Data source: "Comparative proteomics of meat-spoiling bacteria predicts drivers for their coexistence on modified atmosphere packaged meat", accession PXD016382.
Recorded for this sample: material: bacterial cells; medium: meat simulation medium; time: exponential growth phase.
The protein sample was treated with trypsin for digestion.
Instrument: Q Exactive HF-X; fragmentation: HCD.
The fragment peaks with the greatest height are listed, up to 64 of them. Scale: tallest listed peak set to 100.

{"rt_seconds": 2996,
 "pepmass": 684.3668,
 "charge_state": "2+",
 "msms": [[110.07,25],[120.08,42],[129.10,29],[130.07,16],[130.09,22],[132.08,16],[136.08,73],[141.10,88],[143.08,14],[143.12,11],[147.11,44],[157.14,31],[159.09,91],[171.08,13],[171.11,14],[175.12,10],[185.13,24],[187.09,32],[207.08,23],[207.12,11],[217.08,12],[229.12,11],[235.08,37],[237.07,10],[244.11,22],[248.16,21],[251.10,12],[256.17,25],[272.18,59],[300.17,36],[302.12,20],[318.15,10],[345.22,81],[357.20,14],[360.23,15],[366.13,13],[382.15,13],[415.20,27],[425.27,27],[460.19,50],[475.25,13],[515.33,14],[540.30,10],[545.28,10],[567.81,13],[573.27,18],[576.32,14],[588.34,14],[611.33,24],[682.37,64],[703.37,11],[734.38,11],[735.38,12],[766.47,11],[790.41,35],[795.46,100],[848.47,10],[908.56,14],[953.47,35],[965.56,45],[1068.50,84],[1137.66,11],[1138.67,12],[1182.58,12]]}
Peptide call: TDWGIIAADHLR (0.99)
Modified residues: none; Calculated monoisotopic mass: 1366.6993 Da; Matched intensity: 31%; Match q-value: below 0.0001; From protein: Oxidoreductase (KII88_00475, A0AB35FXA2); Protein's organism: Leuconostoc gelidum
Annotated peaks: 110.07 H immonium; 159.09 W immonium; 175.12 y1; 217.08 b2; 256.17 int(IAA); 357.20 int(WGI); 425.27 y3; 460.19 b4; 540.30 y4; 567.81 y10-NH3^2; 573.27 b5; 576.32 y10^2; 611.33 y5; 682.37 y6; 795.46 y7; 965.56 y9
Probably mixed in: LWDYSDIDNVK [z=2] - 147.11 y1; 300.17 b2; 360.23 y3; 415.20 b3; 588.34 y5; 703.37 y6; 790.41 y7; 953.47 y8; 1068.50 y9